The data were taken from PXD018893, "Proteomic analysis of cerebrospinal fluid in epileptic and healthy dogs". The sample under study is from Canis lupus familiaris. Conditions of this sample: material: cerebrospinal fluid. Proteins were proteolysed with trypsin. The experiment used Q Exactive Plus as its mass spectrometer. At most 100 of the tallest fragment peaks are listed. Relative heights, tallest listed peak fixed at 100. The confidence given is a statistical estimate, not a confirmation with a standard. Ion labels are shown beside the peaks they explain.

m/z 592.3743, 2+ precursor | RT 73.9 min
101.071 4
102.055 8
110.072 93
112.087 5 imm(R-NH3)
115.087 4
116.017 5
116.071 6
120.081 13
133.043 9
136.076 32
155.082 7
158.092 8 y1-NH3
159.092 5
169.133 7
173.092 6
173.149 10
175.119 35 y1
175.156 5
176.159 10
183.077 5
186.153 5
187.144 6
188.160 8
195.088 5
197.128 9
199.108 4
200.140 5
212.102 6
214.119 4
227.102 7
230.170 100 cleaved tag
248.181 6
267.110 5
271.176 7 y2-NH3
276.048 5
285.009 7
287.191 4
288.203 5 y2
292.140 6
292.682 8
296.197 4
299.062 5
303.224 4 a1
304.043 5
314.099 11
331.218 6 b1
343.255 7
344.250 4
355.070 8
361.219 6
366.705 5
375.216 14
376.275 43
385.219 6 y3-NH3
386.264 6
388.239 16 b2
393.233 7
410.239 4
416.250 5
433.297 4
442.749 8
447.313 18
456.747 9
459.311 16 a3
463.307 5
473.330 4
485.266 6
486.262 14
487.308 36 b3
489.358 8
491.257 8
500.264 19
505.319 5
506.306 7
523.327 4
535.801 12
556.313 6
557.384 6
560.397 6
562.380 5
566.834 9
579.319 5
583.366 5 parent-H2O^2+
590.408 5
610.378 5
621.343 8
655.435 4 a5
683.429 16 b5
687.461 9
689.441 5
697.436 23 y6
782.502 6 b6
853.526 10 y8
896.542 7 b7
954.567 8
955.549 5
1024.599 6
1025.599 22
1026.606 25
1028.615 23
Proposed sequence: [TMT6plex]-TGVPVVNLR (confident, 99%)
Theoretical neutral mass: 1182.7287 Da
Mass error: +4.5 ppm
Intensity explained: 29%
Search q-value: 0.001
Order not fixed by the main ion series: P4-V5